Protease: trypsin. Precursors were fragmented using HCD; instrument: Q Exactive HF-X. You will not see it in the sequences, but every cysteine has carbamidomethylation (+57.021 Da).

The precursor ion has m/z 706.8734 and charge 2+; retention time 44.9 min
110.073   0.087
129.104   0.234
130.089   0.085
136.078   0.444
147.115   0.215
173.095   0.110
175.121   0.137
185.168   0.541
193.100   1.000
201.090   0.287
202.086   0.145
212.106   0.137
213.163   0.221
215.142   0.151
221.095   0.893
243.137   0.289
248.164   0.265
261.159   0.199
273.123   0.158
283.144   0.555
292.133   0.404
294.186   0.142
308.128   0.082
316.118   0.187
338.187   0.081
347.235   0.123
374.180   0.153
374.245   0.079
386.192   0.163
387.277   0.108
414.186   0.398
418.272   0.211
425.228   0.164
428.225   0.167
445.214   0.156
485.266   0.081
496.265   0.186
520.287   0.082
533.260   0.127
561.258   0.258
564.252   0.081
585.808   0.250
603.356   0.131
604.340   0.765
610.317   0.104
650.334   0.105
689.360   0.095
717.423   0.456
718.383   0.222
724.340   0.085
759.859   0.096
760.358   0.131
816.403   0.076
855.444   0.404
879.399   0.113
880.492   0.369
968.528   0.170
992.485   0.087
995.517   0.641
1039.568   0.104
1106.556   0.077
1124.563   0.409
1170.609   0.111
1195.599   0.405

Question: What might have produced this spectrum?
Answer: IEMALHDTDVLR
Est. probability: 99%
Other contenders: none found

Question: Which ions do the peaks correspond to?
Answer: {"110.07": "H immonium", "175.12": "y1", "215.14": "a2", "243.14": "b2", "374.18": "b3", "387.28": "y3", "428.23": "y7++", "445.21": "b4", "520.29": "y9++", "585.81": "y10++", "603.36": "y5", "650.33": "y11++", "718.38": "y6", "855.44": "y7", "968.53": "y8", "1039.57": "y9", "1170.61": "y10"}

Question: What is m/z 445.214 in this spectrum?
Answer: Identity of m/z 445.214: b4 - the first 4 residues (IEMA), charge 1+.

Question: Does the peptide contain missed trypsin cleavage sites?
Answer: No, none.